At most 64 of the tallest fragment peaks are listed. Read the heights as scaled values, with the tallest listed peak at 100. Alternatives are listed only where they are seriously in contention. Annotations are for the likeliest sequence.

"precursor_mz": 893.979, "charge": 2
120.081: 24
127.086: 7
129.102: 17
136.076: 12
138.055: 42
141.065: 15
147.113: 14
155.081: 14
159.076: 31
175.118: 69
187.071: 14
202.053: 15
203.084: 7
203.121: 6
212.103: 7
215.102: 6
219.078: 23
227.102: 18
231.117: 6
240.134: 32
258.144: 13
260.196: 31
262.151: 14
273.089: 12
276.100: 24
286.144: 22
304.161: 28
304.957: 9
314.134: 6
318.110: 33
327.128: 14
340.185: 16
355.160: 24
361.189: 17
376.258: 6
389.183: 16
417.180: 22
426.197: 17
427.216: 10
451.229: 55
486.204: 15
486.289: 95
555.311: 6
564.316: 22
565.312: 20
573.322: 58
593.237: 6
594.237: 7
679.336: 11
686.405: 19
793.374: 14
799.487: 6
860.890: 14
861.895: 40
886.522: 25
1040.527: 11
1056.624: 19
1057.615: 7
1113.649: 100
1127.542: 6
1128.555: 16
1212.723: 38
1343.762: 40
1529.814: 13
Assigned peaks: 129.102 (y1-H2O), 141.065 (b2-H2O), 147.113 (y1), 159.076 (b2), 187.071 (int. N[Deamidated]A), 203.084 (int. AM), 203.121 (int. MV-CO), 215.102 (int. VN[Deamidated]), 227.102 (int. PE), 231.117 (int. MV), 240.134 (b3-H2O), 258.144 (b3), 260.196 (y2), 314.134 (int. SPE), 318.110 (int. N[Deamidated]AM), 340.185 (int. PEL), 355.160 (b4-H2O), 417.180 (int. VN[Deamidated]AM), 426.197 (b5-H2O), 427.216 (int. LSPE), 486.289 (y4), 555.311 (y5-H2O), 573.322 (y5), 686.405 (y6), 799.487 (y7), 886.522 (y8), 1056.624 (y10), 1113.649 (y11), 1212.723 (y12), 1343.762 (y13), 1529.814 (y15)
Leading candidate: ASVN[Deamidated]AMVGGLSLLSPELK [probable, 95%]
Mods: deamidation on N4; Intensity explained: 55%; Bonds covered: 13 of 17; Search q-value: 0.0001; Source protein: Serine/threonine-protein kinase 31 (Stk31, Q99MW1); Position in protein: 884-901; Organism: Mus musculus; Observed mass: 1785.943 Da; Residues whose order the peaks leave open: A1-S2, N4-A5, G9-L10, P15-E16

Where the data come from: Source organism: Mus musculus. Sample details: material: male germ cells; fraction: fraction 3. Peptides were produced with trypsin as the protease. Which instrument and fragmentation? Q Exactive HF and HCD.